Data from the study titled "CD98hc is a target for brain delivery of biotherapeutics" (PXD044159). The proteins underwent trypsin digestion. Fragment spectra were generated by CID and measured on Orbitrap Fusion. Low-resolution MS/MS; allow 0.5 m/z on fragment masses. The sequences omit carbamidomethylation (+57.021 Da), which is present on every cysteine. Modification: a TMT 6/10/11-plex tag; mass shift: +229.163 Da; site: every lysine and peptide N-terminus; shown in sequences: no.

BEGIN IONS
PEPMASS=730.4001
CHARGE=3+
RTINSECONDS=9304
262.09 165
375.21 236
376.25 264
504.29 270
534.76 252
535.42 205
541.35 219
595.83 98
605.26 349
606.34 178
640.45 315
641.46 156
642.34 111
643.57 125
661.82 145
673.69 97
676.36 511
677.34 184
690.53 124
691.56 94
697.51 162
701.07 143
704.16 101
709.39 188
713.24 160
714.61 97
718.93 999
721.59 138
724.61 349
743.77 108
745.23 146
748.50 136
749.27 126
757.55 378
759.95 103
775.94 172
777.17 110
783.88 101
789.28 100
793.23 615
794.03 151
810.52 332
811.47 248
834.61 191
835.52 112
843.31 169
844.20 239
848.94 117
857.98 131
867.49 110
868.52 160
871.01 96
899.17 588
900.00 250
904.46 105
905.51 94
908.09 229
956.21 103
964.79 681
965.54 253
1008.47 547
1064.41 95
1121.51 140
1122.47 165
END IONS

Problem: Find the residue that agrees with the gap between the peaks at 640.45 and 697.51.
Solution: Taking the difference yields 57.06, in agreement with glycine (G), residue mass 57.02.

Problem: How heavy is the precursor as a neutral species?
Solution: 2188.178 Da; that is (m/z − 1.00728) times 3.

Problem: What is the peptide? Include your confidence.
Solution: VLVVGLGNSGCDIATELSR (prob. 99%)

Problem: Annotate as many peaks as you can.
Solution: 262.09 (y2), 375.21 (y3), 504.29 (y4), 534.76 (b9²⁺), 541.35 (b3), 605.26 (y5), 606.34 (y5+i), 640.45 (b4), 641.46 (b4+i), 643.57 (b11²⁺), 661.82 (y12²⁺), 676.36 (y6), 677.34 (y6+i), 690.53 (y13²⁺), 697.51 (b5), 701.07 (b12²⁺), 724.61 (precursor-H2O³⁺), 748.50 (b13-H2O²⁺), 757.55 (b13²⁺), 783.88 (b14-H2O²⁺), 789.28 (y7), 793.23 (b14²⁺), 810.52 (b6), 834.61 (b15-H2O²⁺), 867.49 (b7), 899.17 (b16-H2O²⁺), 904.46 (y8), 908.09 (b16²⁺), 964.79 (b17²⁺), 1008.47 (b18²⁺), 1064.41 (y9), 1121.51 (y10)

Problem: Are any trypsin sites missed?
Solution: Zero missed sites.

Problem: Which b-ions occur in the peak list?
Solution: b3, b4, b5, b6, b7, b9, b11, b12, b13, b14, b16, b17 and b18.